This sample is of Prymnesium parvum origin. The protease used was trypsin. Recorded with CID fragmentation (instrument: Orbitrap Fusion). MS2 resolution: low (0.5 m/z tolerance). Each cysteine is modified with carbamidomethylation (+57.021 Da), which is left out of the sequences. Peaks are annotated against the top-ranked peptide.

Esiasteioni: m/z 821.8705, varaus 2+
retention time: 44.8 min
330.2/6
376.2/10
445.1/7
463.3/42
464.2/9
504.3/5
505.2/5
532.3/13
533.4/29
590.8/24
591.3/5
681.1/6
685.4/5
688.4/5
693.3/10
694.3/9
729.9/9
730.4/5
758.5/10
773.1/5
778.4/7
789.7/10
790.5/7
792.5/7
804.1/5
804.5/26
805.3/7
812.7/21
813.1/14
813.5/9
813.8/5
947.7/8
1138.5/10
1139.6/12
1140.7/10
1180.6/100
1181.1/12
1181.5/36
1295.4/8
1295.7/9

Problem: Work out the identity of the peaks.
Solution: 330.2 = b(3)-H2O | 445.1 = b(4)-H2O | 463.3 = b(4) | 464.2 = b(4) isotope | 532.3 = a(5) | 533.4 = y(8)-H2O++ | 590.8 = y(9)++ | 688.4 = b(6) | 693.3 = y(5) | 729.9 = y(11)++ | 778.4 = y(12)++ | 792.5 = y(6) | 812.7 = p-H2O++ | 1180.6 = y(9) | 1295.7 = y(10)

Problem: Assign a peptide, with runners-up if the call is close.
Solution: SPYDPQYVEECKK (secure)

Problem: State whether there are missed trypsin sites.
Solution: Count: 1. Location: after K12.

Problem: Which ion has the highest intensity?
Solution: At m/z 1180.6: y(9), corresponding to the last 9 residues (PQYVEECKK), charge 1+.

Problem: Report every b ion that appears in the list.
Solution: b4 and b6.